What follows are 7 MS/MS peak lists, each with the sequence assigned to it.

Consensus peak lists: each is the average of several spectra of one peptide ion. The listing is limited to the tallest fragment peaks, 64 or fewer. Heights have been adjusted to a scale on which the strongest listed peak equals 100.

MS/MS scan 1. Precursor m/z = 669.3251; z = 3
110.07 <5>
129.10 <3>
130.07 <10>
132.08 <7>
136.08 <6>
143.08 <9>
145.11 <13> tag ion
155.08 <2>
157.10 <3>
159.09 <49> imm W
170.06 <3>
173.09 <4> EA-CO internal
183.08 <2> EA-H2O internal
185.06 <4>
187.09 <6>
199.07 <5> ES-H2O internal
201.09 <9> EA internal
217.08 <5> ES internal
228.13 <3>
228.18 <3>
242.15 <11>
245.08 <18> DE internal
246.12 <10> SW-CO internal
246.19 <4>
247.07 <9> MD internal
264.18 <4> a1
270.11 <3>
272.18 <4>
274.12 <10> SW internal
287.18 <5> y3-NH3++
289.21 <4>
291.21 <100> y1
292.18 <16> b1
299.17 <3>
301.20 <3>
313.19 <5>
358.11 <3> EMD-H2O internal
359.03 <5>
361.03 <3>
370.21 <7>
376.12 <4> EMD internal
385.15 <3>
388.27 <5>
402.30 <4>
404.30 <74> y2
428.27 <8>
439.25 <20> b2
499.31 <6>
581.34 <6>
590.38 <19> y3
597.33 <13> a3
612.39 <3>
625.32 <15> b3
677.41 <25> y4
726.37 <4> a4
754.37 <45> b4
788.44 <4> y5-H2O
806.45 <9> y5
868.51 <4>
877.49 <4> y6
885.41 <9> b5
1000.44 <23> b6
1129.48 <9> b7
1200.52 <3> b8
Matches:
#1 [+144.1021]-FFWEMDEAESWIK[+144.1021] - firm, 99%
Calculated monoisotopic mass: 2004.9535 Da | Matched intensity: 78%

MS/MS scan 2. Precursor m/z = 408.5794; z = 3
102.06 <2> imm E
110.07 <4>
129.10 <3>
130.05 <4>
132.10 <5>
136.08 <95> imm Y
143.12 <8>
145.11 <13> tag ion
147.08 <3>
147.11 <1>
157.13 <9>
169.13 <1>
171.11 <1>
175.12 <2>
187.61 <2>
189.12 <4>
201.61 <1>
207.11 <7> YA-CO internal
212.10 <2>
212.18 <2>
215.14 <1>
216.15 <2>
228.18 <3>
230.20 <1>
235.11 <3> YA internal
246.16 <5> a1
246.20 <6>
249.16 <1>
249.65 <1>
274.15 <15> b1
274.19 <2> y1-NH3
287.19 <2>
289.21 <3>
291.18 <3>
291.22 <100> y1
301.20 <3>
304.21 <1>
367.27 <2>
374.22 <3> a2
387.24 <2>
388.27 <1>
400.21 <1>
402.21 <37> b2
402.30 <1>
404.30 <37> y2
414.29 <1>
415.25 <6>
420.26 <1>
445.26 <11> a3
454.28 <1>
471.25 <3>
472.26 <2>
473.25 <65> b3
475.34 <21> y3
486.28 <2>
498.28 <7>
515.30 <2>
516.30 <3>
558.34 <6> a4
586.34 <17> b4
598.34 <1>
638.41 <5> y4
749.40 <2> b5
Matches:
#1 [+144.1021]-EQALYAIK[+144.1021] - firm, 99%
Calculated monoisotopic mass: 1222.7165 Da | Matched intensity: 79%

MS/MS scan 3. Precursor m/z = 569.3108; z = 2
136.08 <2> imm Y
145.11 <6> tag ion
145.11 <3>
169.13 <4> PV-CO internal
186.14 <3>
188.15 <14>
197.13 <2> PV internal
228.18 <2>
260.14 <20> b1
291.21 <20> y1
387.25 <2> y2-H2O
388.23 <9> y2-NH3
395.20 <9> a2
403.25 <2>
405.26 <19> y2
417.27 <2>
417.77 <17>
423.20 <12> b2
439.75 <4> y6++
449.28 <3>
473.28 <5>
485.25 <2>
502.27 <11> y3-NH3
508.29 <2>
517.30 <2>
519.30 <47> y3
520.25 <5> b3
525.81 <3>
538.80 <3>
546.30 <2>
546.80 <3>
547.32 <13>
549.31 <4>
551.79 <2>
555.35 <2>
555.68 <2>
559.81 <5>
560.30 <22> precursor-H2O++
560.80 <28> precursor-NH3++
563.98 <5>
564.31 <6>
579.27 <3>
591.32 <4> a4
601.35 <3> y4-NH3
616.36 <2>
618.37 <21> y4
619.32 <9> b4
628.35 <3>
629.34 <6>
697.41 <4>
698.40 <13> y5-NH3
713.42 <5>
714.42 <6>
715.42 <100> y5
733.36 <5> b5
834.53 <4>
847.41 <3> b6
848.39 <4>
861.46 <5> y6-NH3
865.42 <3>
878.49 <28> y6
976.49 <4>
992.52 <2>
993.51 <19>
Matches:
#1 [+144.1021]-DYPVNNK[+144.1021] - firm, 99%
Calculated monoisotopic mass: 1136.6070 Da | Matched intensity: 70%

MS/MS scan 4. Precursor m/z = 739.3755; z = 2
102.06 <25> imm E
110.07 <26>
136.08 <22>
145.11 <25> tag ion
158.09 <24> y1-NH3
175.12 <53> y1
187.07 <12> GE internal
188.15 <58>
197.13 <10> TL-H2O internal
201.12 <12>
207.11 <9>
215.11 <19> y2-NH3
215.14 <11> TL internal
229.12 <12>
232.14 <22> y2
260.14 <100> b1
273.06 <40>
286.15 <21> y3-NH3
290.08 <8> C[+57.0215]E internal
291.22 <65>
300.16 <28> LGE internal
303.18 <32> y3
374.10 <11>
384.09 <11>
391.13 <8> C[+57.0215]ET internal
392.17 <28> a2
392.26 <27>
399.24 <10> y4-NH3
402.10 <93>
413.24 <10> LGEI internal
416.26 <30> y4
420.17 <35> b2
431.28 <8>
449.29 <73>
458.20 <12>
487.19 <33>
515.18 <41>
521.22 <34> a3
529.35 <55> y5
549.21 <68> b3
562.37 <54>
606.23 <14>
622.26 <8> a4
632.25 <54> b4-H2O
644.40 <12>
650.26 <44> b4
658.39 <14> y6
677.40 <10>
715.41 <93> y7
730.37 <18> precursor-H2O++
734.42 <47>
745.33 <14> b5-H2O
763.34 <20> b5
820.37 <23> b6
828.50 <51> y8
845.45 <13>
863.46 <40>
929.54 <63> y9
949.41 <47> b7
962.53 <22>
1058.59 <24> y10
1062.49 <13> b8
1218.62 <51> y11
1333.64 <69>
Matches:
#1 [+144.1021]-DC[+57.0215]ETLGEILAGR - firm, 99%
Calculated monoisotopic mass: 1476.7364 Da | Matched intensity: 59%

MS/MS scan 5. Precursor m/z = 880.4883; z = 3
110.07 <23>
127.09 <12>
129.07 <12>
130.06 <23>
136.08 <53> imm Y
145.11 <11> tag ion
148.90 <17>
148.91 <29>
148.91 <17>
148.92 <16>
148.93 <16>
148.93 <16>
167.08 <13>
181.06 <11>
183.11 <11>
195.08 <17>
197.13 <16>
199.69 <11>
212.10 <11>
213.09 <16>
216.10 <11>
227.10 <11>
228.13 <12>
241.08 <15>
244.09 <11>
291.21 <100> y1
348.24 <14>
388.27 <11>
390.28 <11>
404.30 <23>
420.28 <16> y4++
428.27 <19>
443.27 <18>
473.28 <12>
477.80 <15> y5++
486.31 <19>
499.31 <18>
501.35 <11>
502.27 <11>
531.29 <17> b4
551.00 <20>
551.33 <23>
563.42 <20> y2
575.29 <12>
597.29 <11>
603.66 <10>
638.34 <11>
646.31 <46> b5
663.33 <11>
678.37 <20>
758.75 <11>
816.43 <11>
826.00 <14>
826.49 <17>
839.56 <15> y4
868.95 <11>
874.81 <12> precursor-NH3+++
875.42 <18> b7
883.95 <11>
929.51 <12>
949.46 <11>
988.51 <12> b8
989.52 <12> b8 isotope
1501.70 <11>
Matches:
#1 [+144.1021]-ESGIDTQLLVQEIDDYLK[+144.1021]K[+144.1021] - good, 90%
Calculated monoisotopic mass: 2638.4431 Da | Matched intensity: 32%

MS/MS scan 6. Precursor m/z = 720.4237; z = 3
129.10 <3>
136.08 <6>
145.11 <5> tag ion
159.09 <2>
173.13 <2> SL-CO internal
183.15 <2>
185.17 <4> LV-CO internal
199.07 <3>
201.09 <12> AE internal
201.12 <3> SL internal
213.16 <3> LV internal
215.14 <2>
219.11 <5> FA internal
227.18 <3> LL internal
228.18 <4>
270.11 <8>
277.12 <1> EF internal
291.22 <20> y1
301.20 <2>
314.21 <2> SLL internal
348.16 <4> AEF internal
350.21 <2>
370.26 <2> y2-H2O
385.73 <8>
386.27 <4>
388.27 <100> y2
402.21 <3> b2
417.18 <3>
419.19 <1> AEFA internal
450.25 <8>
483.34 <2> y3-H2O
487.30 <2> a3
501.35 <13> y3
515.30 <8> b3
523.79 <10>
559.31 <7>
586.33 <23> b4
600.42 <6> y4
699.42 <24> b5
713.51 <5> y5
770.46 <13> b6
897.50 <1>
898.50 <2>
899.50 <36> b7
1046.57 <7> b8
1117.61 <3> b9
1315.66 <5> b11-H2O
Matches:
#1 [+144.1021]-EQLAIAEFAESLLVIPK[+144.1021] - firm, 99%
Calculated monoisotopic mass: 2158.2493 Da | Matched intensity: 81%

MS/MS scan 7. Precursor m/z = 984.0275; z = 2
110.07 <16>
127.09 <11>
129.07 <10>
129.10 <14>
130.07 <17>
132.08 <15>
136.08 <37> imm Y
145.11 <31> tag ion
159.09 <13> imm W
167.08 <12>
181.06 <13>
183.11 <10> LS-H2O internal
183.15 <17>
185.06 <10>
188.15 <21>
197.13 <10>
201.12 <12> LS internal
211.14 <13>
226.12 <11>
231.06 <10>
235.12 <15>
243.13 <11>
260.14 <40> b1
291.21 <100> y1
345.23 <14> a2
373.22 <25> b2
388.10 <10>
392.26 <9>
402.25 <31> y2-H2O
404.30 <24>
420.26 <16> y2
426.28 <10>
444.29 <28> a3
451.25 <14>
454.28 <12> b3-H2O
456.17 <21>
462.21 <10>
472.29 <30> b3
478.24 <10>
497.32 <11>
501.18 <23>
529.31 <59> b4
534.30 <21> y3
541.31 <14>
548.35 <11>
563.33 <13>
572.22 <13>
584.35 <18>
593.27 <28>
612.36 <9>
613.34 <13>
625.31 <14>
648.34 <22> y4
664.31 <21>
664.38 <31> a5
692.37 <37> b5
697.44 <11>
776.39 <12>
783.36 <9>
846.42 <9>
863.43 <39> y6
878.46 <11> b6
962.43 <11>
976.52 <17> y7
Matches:
#1 [+144.1021]-DLVGYWLLSQNNEK[+144.1021] - firm, 99%
Calculated monoisotopic mass: 1966.0404 Da | Matched intensity: 53%

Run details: The sample analysed here came from Plasmodium falciparum. Peptides were fragmented with HCD.